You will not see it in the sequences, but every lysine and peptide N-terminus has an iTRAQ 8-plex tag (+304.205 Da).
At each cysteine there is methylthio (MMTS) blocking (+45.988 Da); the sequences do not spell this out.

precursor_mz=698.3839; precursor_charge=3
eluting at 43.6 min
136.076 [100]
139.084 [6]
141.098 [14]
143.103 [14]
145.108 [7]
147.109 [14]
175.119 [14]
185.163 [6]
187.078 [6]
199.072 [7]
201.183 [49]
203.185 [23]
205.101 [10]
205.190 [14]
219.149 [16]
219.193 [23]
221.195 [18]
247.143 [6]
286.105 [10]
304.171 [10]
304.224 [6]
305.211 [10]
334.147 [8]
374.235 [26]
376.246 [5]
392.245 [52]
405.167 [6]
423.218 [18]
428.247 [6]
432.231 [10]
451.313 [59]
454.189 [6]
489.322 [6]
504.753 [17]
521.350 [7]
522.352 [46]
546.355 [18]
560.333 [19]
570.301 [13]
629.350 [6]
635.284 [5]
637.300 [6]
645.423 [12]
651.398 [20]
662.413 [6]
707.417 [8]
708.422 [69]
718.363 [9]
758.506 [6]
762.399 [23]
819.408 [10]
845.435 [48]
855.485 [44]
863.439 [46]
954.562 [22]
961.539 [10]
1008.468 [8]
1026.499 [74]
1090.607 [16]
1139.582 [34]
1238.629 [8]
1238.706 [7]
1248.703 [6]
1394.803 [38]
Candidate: SPASDTYIVFGEAK (secure)
Modified residues: only the fixed ones
Precursor mass error: -0.2 ppm
Matched intensity: 56%
Bonds covered: 11 of 13
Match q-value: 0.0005
Organism: Homo sapiens
Observed mass: 2092.130 Da
Residues whose order the peaks leave open: P2-A3, S4-D5
Peak annotations: imm Y at 136.076; VF-CO internal at 219.149; VF internal at 247.143; cleaved tag at 305.211; b1 at 392.245; y5²⁺ at 428.247; y1 at 451.313; y2 at 522.352; b3 at 560.333; b4-H2O at 629.350; y3 at 651.398; y4 at 708.422; b5 at 762.399; b6-H2O at 845.435; y5 at 855.485; b6 at 863.439; y6 at 954.562; b7 at 1026.499; b8 at 1139.582

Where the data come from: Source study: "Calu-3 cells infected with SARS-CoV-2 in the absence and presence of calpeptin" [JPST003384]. The sample is from Homo sapiens. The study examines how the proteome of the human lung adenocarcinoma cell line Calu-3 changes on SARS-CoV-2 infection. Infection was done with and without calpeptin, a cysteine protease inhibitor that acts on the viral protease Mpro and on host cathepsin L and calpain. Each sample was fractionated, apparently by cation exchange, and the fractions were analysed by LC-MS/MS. Conditions of this sample: strain: Calu-3; material: cells. For digestion, trypsin was used. What were the spectra measured on? TripleTOF 5600.